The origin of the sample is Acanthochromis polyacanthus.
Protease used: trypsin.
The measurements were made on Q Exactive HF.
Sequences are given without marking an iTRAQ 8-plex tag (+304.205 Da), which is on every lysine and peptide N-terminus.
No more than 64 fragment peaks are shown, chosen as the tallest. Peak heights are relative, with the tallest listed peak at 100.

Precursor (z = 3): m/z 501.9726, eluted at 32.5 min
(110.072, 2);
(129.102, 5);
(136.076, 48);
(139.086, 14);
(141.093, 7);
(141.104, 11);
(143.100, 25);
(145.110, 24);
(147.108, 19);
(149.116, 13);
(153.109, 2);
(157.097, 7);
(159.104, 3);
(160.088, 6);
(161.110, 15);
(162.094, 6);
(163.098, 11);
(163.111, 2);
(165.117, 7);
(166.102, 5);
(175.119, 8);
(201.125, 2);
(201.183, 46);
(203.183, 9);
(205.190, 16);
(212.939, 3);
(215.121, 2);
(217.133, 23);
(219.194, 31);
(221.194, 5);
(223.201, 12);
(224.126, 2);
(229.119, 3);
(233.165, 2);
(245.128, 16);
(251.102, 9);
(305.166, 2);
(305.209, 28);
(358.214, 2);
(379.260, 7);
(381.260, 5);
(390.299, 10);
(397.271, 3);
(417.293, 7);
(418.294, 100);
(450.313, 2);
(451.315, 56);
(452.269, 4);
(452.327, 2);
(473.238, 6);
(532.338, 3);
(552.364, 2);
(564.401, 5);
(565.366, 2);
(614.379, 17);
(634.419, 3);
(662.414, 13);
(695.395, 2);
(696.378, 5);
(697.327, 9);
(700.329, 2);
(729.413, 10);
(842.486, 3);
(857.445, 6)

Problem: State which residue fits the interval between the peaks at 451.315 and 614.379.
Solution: A residue mass of 163.063, that of tyrosine (Y), matches the observed gap of 163.064.

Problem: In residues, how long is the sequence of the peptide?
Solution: 7 amino acid residues.

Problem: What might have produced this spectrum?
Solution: IPFLDYK
Probability: 98%
Alternatives: none

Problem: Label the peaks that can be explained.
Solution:
* 451.315 = y1
* 614.379 = y2
* 842.486 = y4
* 418.294 = b1
* 662.414 = b3
* 390.299 = a1
* 634.419 = a3
* 473.238 = internal PFLD
* 136.076 = imm(Y)
* 305.209 = cleaved tag

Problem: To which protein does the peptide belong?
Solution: Plexin b2b (A0A3Q1FTE5), residues 1289 to 1295; the same sequence is also encoded elsewhere (other genes: 4).